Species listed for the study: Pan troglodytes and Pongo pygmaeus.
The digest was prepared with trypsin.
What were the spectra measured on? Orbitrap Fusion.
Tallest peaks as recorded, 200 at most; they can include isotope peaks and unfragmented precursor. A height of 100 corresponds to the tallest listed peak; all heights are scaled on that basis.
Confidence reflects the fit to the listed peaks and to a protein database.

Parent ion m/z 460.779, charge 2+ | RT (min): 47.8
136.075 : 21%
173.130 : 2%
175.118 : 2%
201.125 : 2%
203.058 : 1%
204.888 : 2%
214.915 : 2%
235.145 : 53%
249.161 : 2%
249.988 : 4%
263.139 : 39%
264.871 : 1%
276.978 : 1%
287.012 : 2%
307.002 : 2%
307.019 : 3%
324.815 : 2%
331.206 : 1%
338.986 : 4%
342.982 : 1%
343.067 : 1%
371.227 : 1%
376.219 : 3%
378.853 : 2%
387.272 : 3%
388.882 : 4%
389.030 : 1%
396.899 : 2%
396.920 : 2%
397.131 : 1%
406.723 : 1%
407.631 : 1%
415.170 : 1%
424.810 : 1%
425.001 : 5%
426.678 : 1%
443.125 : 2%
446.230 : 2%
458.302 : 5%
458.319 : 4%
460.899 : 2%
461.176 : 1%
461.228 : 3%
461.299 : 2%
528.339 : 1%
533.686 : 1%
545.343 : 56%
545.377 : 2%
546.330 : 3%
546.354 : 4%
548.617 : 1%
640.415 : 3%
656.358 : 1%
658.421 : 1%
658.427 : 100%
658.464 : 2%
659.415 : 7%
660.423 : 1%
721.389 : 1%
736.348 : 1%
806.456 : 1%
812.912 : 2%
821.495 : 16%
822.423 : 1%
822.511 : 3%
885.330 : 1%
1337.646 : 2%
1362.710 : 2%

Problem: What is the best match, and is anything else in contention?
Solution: VYISAVLR
How sure: 99%

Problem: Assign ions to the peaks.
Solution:
- 136.075: imm. Y
- 173.130: int. IS-28
- 175.118: y_1
- 201.125: int. IS
- 235.145: a_2
- 263.139: b_2
- 371.227: int. ISAV
- 376.219: b_3
- 387.272: y_3
- 458.302: y_4
- 545.343: y_5
- 640.415: y_6-18
- 658.427: y_6
- 821.495: y_7

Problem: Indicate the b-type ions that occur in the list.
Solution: b2 and b3.